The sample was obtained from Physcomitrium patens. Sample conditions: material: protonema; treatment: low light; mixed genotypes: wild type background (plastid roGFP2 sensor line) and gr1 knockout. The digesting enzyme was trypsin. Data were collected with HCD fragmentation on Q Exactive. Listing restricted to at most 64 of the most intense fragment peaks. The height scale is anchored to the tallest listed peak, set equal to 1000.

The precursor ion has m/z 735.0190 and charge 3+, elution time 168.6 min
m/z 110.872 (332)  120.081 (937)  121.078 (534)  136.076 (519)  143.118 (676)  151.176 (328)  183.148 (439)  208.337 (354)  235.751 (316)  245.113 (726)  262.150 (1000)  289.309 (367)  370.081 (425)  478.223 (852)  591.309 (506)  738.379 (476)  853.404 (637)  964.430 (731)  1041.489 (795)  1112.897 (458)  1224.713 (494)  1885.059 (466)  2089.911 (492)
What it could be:
1. GILGYTEDDVVSTDFITDSR (very likely, 90%)
Modified residues: none
Mass error: +1.1 ppm
Cleavages seen: 7 of 19
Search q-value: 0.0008
Order not fixed by the main ion series: G1-D9, S12-T13, T17-D18, S19-R20
Peak annotations: 120.08 is F immonium; 136.08 is Y immonium; 143.12 is a2; 262.15 is y2; 478.22 is y4; 591.31 is y5; 738.38 is y6; 853.40 is y7; 964.43 is b9; 1041.49 is y9